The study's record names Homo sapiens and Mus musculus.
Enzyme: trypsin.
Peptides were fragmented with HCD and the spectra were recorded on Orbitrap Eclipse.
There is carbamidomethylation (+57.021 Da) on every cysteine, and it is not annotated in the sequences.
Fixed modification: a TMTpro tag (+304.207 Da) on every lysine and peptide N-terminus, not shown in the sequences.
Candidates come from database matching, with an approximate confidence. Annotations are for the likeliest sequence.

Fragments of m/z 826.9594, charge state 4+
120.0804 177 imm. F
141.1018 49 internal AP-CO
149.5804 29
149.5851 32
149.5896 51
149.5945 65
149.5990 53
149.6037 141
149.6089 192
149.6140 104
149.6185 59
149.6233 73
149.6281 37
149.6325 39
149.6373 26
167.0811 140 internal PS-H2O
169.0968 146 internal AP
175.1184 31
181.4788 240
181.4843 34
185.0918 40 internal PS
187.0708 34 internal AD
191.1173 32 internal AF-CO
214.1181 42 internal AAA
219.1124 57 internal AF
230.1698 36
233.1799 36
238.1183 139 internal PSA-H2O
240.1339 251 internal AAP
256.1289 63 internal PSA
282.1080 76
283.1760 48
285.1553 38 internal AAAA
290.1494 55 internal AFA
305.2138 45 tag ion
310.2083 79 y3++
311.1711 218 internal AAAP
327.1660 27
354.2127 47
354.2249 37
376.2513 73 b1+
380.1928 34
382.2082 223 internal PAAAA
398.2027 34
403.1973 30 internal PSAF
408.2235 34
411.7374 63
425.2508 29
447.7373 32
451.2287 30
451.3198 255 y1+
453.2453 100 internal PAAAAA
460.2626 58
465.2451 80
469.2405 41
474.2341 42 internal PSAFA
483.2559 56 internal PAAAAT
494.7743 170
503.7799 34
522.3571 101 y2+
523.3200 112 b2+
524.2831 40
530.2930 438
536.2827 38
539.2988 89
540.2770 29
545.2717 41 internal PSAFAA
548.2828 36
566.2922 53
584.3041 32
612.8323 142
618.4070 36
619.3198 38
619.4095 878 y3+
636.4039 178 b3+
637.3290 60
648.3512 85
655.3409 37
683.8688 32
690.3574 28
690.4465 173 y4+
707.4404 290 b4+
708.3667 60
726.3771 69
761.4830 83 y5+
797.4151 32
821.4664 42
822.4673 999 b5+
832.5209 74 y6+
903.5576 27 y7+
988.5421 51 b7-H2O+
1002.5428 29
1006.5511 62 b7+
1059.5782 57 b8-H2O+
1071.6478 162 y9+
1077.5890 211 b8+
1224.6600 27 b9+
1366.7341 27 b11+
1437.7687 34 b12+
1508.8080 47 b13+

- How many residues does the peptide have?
  Residues: 31.

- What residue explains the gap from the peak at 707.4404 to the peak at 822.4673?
  Gap of 115.0269 observed, consistent with residue mass 115.0269 for aspartate (D).

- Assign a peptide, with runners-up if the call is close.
  AFLADPSAFAAAAPAAAATTAAPAAAAAPAK - almost certain

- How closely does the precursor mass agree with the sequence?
  The calculated m/z is 826.9601, so the error is -0.8 ppm.

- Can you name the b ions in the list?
  b1, b2, b3, b4, b5, b7, b8, b9, b11, b12 and b13.